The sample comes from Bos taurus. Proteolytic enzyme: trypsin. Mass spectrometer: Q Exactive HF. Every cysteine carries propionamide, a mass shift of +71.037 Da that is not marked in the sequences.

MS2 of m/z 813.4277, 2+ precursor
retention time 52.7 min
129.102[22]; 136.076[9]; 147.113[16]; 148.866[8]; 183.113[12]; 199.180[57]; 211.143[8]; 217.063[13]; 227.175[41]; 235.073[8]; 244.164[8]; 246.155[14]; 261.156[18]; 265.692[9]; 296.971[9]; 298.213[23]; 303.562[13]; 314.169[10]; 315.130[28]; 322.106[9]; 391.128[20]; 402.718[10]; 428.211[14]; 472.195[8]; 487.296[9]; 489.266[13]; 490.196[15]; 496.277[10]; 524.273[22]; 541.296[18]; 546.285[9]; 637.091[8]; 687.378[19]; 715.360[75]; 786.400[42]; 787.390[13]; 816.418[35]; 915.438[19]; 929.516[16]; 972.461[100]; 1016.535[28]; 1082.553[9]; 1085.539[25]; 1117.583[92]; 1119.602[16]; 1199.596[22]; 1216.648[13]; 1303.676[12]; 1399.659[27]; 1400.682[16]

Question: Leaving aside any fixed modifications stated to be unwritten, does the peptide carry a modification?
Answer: None to report.

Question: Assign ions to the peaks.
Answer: 147.113: y1 +K, 261.156: y2 +N, 489.266: y4 +DL, 715.360: y6 +PE, 786.400: y7 +A, 915.438: y8 +E, 972.461: y9 +G, 1085.539: y10 +L, 1199.596: y11 +N, 1399.659: y13 +AE, 227.175: b2 +IL, 298.213: b3 +A, 541.296: b5 +EN, 129.102: y1-H2O, 524.273: b5-NH3, 199.180: a2, 314.169: internal-LAE, 315.130: internal-AEN, 428.211: internal-LAEN

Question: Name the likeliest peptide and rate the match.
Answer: ILAENLGEAPEDLNK
Conf.: 90%

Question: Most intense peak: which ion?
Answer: m/z 972.461: y9, the last 9 residues (GEAPEDLNK), charge 1+.

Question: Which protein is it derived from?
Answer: Vacuolar protein sorting 13 homolog C (VPS13C, E1BPX1), residues 1366 to 1380.

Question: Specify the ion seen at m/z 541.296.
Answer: What appears at m/z 541.296 is b5, namely the first 5 residues (ILAEN), charge 1+.

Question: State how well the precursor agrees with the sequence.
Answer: Referenced to the computed m/z of 813.4227, the error is +6.2 ppm.